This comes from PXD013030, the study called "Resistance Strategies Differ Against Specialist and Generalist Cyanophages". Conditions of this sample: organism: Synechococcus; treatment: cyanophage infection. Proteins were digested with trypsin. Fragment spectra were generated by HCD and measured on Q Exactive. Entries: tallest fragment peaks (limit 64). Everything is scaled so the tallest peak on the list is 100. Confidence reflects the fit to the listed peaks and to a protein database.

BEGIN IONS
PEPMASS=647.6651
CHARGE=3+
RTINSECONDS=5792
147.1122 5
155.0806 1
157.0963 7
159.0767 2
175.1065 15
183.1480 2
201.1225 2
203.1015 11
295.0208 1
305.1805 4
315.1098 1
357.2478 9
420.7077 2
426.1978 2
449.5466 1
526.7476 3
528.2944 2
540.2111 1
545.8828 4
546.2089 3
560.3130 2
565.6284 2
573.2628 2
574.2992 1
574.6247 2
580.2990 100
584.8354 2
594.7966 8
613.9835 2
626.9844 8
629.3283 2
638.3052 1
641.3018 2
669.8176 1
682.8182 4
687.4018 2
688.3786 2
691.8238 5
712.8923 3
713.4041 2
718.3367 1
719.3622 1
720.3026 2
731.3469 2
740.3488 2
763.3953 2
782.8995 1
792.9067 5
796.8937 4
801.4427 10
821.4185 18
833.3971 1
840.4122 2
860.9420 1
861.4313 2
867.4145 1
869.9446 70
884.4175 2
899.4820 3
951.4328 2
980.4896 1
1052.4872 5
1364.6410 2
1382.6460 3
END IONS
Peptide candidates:
1. TTPGC[Carbamidomethyl]QQLRPDQTTPIK - 99%
Modifications: carbamidomethylation on C5
Molecular formula: C81H137N25O28S
Error: -2.6 ppm
Matched intensity: 71%
Backbone bonds with an ion: 12 of 16
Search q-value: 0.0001
Measured neutral mass: 1939.973 Da
Fragment assignments: 580.2990 -> y15+++; 869.9446 -> y15++; 821.4185 -> y14++; 175.1065 -> a2; 203.1015 -> b2; 357.2478 -> y3; 691.8238 -> b12++; 792.9067 -> y13++; 147.1122 -> y1; 682.8182 -> b12-H2O++; 1382.6460 -> b12; 899.4820 -> y8; 712.8923 -> y12++; 861.4313 -> y15-NH3++; 687.4018 -> y6; 584.8354 -> y10++; 528.2944 -> y9++; 613.9835 -> y16+++; 1364.6410 -> b12-H2O; 155.0806 -> internal-PG; 315.1098 -> internal-PGC[Carbamidomethyl]; 860.9420 -> y15-H2O++